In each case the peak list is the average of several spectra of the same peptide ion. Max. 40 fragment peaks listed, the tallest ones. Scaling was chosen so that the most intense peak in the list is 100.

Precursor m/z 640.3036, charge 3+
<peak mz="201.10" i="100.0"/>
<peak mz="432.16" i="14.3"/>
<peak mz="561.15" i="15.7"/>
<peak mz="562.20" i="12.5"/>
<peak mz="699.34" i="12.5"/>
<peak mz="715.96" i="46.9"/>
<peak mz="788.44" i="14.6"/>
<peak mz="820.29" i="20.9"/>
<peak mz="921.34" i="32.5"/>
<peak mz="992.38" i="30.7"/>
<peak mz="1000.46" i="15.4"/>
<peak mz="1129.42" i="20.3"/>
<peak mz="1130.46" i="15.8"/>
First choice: EVPYTTVHATGMAENNGK
Probability: 0.90
PTMs: none | Chemical formula: C81H127N23O29S | Backbone bonds with an ion: 7 of 17
Labelled peaks: 201.10 (a2); 715.96 (y14++); 921.34 (y9); 992.38 (y10); 820.29 (y8); 1129.42 (y11); 1130.46 (y11 13C); 561.15 (y5); 788.44 (y15-H2O++); 432.16 (y4)

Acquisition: Material from Zea mays was analysed. MS2 fragmentation method: HCD. The fragment scans are low resolution (about ±0.5 m/z).